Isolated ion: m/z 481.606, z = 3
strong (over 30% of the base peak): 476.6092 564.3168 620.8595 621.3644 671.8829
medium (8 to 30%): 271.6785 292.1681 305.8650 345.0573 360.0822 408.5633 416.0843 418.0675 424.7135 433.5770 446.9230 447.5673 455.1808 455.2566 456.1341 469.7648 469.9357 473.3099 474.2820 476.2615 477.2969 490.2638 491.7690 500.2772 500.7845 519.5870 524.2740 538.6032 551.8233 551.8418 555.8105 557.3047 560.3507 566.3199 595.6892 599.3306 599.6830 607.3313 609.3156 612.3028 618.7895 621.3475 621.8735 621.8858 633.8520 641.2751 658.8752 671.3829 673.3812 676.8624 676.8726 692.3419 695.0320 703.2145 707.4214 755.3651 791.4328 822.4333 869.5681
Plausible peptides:
* TTIYKEFEKRK - 99%
PTMs: none; Formula: C66H107N17O19; Protein match: Succinate--CoA ligase [ADP/GDP-forming] subunit alpha, mitochondrial (Suclg1, Q9WUM5); Protein's organism: Mus musculus; Observed mass: 1441.796 Da
Identified fragments:
* 560.3507 = y4+
* 707.4214 = y5+
* 564.3168 = y8++
* 620.8595 = y9++
* 671.3829 = y10++
* 271.6785 = y4-H2O++

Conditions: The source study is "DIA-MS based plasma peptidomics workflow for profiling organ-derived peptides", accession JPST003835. The biological source of the sample is Mus musculus. Protease treatment was omitted before the peptides were measured. For these measurements the instrument was timsTOF HT.